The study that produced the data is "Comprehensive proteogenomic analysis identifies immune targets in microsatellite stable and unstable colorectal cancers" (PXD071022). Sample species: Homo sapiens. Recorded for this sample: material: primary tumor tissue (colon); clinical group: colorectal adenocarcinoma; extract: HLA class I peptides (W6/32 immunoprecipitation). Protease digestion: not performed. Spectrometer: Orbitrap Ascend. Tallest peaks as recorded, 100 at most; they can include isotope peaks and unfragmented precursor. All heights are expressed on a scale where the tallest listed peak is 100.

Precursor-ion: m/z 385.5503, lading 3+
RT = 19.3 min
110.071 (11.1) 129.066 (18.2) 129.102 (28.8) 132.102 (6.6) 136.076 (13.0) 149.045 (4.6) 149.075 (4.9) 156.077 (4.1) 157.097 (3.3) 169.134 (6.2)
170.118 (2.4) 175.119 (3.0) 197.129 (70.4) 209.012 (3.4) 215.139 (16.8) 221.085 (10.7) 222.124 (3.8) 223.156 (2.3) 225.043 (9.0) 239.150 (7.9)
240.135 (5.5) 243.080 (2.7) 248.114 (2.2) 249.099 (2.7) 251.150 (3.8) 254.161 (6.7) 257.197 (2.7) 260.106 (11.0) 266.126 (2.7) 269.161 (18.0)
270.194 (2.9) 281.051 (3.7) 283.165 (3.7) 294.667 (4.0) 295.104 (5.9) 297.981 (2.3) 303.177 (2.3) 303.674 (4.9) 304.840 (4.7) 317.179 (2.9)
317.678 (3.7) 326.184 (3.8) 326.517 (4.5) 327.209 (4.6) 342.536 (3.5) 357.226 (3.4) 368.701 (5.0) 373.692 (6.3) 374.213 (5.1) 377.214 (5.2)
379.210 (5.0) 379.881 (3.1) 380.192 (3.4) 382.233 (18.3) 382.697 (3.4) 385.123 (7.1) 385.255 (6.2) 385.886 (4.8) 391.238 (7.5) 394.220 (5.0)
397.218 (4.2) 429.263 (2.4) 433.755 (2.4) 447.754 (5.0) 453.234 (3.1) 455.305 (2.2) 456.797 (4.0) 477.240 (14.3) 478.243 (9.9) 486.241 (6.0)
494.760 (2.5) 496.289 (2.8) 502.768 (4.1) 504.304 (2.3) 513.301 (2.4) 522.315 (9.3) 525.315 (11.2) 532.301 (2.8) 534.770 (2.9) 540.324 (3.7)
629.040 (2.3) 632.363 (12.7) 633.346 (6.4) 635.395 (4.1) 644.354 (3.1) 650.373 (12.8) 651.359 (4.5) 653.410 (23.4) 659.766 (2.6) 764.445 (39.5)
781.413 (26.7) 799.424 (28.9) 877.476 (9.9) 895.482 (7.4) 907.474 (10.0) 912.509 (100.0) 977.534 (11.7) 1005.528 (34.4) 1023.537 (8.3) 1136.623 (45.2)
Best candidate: EIMQKKQHL - 99%
Monoisotopic mass: 1153.6278 Da | Mass error: +1.1 ppm | Matched intensity: 36% | Backbone bonds with an ion: 8 of 8 | Protein: Desmoplakin (DSP, P15924) | Residues: 1283-1291
Identified fragments: 110.071 immonium H, 132.102 y1, 215.139 a2, 251.150 y2-H2O, 269.161 y2, 304.840 y7^3, 327.209 y5^2, 342.536 y8^3, 379.210 y3-H2O, 380.192 y3-NH3, 385.255 int QKK, 391.238 y6^2, 394.220 int KQH, 397.218 y3, 513.301 y8^2, 522.315 int KKQH, 525.315 y4, 653.410 y5, 764.445 y6-NH3, 895.482 y7-NH3, 912.509 y7, 1005.528 b8-H2O, 1023.537 b8